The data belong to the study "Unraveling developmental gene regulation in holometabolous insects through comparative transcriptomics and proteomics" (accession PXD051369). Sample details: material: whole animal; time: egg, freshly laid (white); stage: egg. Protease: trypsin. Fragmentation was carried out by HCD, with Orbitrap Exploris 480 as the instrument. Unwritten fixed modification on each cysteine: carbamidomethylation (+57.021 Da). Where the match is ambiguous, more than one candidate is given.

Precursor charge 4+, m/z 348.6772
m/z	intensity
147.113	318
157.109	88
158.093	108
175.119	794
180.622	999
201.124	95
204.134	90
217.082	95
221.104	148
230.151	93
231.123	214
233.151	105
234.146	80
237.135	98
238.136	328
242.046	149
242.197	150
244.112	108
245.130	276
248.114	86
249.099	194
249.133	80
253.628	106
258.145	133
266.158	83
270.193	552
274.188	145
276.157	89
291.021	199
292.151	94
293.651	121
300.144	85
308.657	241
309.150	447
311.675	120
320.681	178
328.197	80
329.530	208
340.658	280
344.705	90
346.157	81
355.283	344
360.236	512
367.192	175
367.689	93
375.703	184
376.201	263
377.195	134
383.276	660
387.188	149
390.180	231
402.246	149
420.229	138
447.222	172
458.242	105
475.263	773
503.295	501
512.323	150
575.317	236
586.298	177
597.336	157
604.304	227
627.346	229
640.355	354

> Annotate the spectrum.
{"175.119": "y1", "503.295": "y4", "640.355": "y5", "376.201": "y6-17^2", "390.180": "b3", "375.703": "y6-18^2", "320.681": "y5^2", "402.246": "y3", "274.188": "y2", "420.229": "y7^2", "311.675": "y5-18^2", "158.093": "y1-17", "230.151": "b2", "157.109": "y1-18"}

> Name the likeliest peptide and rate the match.
KTCYAQHTQVR (0.99)

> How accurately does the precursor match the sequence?
m/z (calc) = 348.6767; error = +1.5 ppm.

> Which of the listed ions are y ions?
y1, y2, y3, y4, y5 and y7.

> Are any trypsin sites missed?
1 (after K1).